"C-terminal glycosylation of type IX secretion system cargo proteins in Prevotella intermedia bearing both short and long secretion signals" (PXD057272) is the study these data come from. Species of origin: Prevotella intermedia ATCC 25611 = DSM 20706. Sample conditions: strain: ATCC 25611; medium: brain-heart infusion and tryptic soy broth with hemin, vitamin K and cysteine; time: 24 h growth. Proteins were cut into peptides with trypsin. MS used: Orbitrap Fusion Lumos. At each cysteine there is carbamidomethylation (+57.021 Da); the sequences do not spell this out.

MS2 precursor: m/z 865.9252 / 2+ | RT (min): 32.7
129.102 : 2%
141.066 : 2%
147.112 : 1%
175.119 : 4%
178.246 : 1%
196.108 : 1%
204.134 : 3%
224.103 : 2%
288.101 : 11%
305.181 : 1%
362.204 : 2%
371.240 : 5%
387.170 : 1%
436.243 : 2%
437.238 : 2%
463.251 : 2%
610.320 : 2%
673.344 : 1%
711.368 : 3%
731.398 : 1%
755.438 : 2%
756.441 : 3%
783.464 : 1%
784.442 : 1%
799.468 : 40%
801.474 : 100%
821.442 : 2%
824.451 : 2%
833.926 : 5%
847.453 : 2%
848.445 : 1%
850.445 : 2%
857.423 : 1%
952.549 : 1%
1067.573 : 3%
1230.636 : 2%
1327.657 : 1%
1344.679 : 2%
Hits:
  (+26)-GGM(ox)VNYDKLTFTGTGK (prob. 0.85)
Mass error: +0.8 ppm; Explained intensity: 22%; Bond coverage: 14 of 15; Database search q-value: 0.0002; Neutral mass: 1729.836 Da
Fragment matches: 147.11 -> y1; 204.13 -> y2; 305.18 -> y3; 362.20 -> y4; 463.25 -> y5; 610.32 -> y6; 711.37 -> y7; 824.45 -> y8; 952.55 -> y9; 1067.57 -> y10; 1230.64 -> y11; 1344.68 -> y12; 141.07 -> b2; 288.10 -> b3; 387.17 -> b4; 129.10 -> y1-18; 1327.66 -> y12-17; 224.10 -> b3-64; 833.93 -> precursor-64^2